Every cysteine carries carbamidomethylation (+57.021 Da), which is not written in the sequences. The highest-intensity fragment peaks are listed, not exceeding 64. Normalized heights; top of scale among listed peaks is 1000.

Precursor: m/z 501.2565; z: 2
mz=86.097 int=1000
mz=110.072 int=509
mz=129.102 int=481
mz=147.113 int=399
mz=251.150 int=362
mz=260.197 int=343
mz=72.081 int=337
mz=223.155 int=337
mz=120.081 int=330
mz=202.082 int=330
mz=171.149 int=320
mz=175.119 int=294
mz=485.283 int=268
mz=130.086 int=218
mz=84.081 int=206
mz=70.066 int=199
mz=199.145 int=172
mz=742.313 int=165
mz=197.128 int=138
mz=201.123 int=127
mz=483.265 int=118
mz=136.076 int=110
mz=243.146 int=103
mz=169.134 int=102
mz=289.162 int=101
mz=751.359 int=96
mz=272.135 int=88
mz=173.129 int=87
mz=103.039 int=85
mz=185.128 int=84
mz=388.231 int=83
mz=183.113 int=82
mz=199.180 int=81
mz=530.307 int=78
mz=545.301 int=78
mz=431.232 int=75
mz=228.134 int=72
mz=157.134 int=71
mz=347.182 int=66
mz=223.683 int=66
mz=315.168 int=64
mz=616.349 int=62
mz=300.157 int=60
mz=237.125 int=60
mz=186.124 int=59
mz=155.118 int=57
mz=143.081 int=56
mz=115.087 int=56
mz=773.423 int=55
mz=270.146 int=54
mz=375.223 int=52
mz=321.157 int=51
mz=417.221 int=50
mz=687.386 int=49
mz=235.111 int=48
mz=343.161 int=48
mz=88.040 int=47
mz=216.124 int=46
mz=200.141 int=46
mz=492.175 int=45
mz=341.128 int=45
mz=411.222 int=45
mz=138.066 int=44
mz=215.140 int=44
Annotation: 147.113 [y1], 260.197 [y2], 375.223 [y3], 751.359 [y6], 251.150 [b2], 742.313 [b6], 129.102 [y1-H2O], 130.086 [y1-NH3], 347.182 [b3-H2O], 223.155 [a2], 200.141 [int LN-CO], 228.134 [int LN], 492.175 [int NFDD], 84.081 [K-NH3 immonium], 86.097 [L/I immonium], 88.040 [D immonium], 110.072 [H immonium], 120.081 [F immonium]
Best candidate: HLNFDDLK - firm, 98%
Mods: none
Molecular formula: C45H68N12O14
Precursor mass error: +0.7 ppm
Explained intensity: 50%
Cleavages seen: 4 of 7
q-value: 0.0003
Precursor neutral mass: 1000.498 Da

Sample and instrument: Species listed for the study: Chlamydomonas reinhardtii and Saccharomyces cerevisiae. Enzyme: trypsin. Spectrometer: Q Exactive HF. Fragments with a clear isotope pattern were recalculated as singly charged ions.